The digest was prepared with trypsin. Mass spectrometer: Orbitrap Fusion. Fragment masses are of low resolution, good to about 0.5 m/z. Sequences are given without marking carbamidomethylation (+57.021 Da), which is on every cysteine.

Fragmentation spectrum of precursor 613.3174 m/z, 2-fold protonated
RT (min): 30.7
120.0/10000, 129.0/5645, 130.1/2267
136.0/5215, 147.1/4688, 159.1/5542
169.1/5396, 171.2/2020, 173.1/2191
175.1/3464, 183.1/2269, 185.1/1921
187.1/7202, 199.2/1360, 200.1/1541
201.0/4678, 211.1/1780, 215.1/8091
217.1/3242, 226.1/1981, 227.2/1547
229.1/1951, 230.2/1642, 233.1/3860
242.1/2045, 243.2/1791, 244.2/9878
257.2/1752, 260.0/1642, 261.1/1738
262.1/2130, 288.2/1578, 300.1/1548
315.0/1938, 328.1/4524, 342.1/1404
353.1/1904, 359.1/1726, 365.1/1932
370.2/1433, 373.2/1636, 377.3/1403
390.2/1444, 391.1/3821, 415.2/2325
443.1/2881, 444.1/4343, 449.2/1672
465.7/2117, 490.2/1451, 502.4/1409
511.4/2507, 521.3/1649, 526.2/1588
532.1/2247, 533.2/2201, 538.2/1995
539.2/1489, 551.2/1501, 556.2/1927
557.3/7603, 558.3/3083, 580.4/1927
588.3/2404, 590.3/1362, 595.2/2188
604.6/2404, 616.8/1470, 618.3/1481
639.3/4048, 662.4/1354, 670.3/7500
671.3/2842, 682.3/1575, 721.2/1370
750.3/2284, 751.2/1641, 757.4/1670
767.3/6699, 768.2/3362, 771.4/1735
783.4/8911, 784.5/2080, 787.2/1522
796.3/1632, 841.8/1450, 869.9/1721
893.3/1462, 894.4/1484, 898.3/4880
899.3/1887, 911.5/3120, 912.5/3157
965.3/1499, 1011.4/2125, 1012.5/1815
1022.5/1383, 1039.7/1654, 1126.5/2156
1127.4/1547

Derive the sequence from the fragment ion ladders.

The uncharged mass of the precursor at m/z 613.3174 (2+) is 1224.620 Da.

y series read C-terminus first; origin at water plus a proton (19.018):
y1 147.1: +128.1 = K/Q
y2 244.2: +97.1 = P
y3 391.1: +146.9 = F
y4 538.2: +147.1 = F
y5 639.3: +101.1 = T
y6 767.3: +128.0 = K/Q
y7 898.3: +131.0 = M
y8 1011.4: +113.1 = L/I
y9 1126.5: +115.1 = D
Gap from the last y ion to MH+: 99.1 = V

b ladder, starting at 1.007 for a proton, read from the N-terminus:
b2 215.1: +214.1 = a gap consistent with D + V, or L/I + T
b3 328.1: +113.0 = L/I

The peptide VDLMQTFFPK is the match, with a theoretical mass of 1224.621 Da. These steps cannot tell L from I or K from Q.

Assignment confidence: secure
Interpreted peaks: 120.0 immonium F; 129.0 y1-H2O; 147.1 y1; 187.1 a2; 215.1 b2; 226.1 y2-H2O; 244.2 y2; 300.1 a3; 328.1 b3; 373.2 y3-H2O; 391.1 y3; 538.2 y4; 639.3 y5; 750.3 y6-NH3; 767.3 y6; 768.2 y6 isotope; 898.3 y7; 899.3 y7 isotope; 965.3 b8-NH3; 1011.4 y8; 1126.5 y9; 1127.4 y9 isotope